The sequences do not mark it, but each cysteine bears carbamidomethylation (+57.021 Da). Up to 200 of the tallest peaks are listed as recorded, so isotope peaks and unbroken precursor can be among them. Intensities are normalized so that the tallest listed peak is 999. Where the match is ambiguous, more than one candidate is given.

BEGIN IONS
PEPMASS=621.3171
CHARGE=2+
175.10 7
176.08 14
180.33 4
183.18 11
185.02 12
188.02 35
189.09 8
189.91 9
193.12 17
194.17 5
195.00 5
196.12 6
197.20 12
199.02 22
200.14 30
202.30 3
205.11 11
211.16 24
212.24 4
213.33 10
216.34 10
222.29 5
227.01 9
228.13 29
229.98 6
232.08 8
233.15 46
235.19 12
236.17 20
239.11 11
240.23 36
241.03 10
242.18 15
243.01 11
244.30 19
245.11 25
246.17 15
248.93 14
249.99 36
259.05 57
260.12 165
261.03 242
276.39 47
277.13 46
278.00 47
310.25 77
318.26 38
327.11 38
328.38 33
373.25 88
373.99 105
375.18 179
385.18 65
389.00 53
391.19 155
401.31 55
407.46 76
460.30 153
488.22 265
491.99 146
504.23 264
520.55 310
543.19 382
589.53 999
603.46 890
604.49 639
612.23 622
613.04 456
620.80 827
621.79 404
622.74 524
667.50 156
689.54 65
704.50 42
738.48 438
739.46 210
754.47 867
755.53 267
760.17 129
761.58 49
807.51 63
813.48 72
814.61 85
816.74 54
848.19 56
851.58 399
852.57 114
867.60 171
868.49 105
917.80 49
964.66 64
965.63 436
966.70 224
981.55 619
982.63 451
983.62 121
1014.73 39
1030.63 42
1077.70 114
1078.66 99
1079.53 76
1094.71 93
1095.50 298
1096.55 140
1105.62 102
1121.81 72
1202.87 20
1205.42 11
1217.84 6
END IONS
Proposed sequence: MENLSM[Oxidation]FLIK
Match probability: 0.85
Alternative assignments: M[Oxidation]ENLSMFLIK (0.15)
These differ only in where the modification sits.
Formula: C55H92N12O16S2
Theoretical neutral mass: 1240.6196 Da
Mass error: +0.1 ppm
Source protein: Protein TANC2 (TANC2, Q9HCD6)
Residues: 745-754
Organism: Homo sapiens
Residues whose order the peaks leave open: M1-E2
Peaks accounted for for the leading candidate: 260.12 is y2, 373.25 is y3, 520.55 is y4, 667.50 is y5, 754.47 is y6, 867.60 is y7, 981.55 is y8, 261.03 is b2, 375.18 is b3, 488.22 is b4, 1095.50 is b9, 704.50 is b6-H2O, 1077.70 is b9-H2O, 233.15 is a2, 460.30 is a4, 612.23 is precursor-H2O 2+, 755.53 is y6 isotope, 868.49 is y7 isotope, 982.63 is y8 isotope, 1078.66 is b9-H2O isotope, 1096.55 is b9 isotope

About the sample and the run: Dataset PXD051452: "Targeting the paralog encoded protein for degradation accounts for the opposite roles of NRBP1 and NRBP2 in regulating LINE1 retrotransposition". The sample derives from Homo sapiens. The sample: strain: MCF-7; material: cells; extract: immunoprecipitate, in-gel trypsin digest. The digest was prepared with trypsin. Fragment tolerance: 0.5 m/z.